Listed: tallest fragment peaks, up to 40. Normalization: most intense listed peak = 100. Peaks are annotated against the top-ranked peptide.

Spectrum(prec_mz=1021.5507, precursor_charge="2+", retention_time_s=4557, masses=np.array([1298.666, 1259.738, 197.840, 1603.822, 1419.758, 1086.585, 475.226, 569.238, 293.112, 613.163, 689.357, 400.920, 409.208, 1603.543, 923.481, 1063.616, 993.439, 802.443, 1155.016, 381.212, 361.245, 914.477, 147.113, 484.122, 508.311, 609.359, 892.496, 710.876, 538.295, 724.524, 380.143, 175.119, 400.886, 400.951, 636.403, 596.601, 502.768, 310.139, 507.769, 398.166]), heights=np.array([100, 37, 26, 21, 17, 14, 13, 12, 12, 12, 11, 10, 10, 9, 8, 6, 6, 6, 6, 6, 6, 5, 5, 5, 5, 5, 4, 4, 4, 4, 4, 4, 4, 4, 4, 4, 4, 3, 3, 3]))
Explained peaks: 147.113 [y1] | 361.245 [y3] | 508.311 [y4] | 609.359 [y5] | 1063.616 [y9] | 1259.738 [y11] | 1419.758 [y12] | 914.477 [y16^2] | 310.139 [internal PPD] | 409.208 [internal PPDV] | 538.295 [internal PVNNL] | 569.238 [internal PPDVC(cam)]
Possible peptides: {"ITPPDVC(cam)PVNNLLTFTIK": "highly likely, 90%"}
Modified residues: carbamidomethylation on C7; Mass error: -2.4 ppm; Explained intensity: 27%; Cleavages seen: 8 of 17; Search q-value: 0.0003

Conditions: Biological source: Schistosoma mansoni. The sample: material: esophageal fragment of adult worm; time: adult, 45 days after mouse infection. The sample was digested using trypsin. Instrument of acquisition: Q Exactive HF.